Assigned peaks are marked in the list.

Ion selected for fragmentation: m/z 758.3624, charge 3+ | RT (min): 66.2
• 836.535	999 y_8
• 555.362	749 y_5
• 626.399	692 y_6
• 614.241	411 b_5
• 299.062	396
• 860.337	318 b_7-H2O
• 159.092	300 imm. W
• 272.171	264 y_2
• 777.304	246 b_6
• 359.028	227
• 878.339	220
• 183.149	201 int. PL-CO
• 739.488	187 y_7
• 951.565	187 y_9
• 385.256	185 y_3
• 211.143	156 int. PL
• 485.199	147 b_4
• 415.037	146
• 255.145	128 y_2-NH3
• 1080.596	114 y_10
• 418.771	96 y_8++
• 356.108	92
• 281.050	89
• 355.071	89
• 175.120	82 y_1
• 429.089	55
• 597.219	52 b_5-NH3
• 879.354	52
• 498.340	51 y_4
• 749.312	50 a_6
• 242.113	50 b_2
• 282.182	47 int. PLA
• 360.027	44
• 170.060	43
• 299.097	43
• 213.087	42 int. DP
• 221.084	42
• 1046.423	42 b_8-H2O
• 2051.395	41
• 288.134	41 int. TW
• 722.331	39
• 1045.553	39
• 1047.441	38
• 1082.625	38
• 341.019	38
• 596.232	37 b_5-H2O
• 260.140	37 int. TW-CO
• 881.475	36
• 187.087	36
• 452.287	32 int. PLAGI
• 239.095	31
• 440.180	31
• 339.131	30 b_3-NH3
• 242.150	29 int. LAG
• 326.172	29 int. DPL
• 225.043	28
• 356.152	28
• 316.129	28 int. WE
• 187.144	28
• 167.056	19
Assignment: [Carbamidomethyl]-SPNEEYTWEEDPLAGIIPR - 75% / another sequence or form - 25%
Neutral mass: 2272.065 Da

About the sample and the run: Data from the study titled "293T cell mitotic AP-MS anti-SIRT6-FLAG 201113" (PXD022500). The biological material was derived from Homo sapiens. Conditions of this sample: strain: HEK293T; material: cells; treatment: paclitaxel (mitotic arrest); time: mitosis; medium: DMEM with 10% fetal bovine serum; extract: anti-FLAG immunoprecipitation, in-gel digest. The sample was digested using trypsin. The fragmentation method was HCD, and the measurements were made on Q Exactive HF.